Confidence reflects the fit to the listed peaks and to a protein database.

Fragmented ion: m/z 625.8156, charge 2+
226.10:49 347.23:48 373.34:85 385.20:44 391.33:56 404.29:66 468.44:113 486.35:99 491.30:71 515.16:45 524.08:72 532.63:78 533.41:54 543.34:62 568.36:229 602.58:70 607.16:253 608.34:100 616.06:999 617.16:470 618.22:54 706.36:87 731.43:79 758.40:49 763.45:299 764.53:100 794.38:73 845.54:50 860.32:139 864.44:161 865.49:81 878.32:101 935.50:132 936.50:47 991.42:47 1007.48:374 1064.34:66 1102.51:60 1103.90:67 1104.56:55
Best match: DKFENEDLIK - high
Theoretical neutral mass: 1249.6190 Da; Explained intensity: 31%; Bond coverage: 8 of 9
Fragment assignments:
mz,ion
373.34,y3
731.43,y6
1007.48,y8
568.36,y9(2+)
391.33,b3
763.45,b6
878.32,b7
991.42,b8
1104.56,b9
226.10,b2-H2O
860.32,y7 or b7-H2O
764.53,b6 isotope

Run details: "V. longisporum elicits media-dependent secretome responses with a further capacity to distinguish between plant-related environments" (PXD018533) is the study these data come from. The sample analysed here came from Verticillium longisporum. The sample: strain: Vl43; material: culture supernatant (exoproteome); medium: simulated xylem medium; time: 4 days in test medium after 4 days pre-culture. Proteins were proteolysed with trypsin. Tandem mass spectra were obtained on LTQ Orbitrap Velos by means of CID fragmentation. The fragment scans are low resolution (about ±0.5 m/z).